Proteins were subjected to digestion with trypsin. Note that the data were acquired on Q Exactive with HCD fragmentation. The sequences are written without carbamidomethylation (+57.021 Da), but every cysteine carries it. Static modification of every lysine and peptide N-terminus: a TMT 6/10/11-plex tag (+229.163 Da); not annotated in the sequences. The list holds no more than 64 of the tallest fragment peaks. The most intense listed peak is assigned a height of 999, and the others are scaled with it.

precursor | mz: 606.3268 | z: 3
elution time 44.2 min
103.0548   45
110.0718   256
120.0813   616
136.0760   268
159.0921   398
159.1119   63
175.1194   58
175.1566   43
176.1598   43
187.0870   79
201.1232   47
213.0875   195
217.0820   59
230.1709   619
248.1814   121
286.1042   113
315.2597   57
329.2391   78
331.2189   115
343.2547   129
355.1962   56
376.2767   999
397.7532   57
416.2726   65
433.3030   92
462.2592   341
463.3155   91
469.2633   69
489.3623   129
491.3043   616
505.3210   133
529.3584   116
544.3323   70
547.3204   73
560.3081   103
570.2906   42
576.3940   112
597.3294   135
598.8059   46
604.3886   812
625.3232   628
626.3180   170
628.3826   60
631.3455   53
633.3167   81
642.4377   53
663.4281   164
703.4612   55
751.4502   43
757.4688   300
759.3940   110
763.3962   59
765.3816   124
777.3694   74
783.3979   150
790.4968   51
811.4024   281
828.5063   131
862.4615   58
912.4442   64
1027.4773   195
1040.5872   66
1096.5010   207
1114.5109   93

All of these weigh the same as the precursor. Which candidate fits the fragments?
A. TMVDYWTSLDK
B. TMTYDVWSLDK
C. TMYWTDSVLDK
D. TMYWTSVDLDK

Option C, TMYWTDSVLDK. Count the b and y ions that match: 5 for A, 5 for B, 12 for C and 8 for D.

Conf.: 0.99
Identified fragments: 136.08 imm. Y, 159.09 imm. W, 217.08 int(TD), 230.17 whole tag, 331.22 b1, 376.28 y1, 462.26 b2, 491.30 y2, 597.33 a3, 604.39 y3, 625.32 b3, 703.46 y4, 790.50 y5, 811.40 b4, 912.44 b5, 1027.48 b6, 1096.50 b7-H2O, 1114.51 b7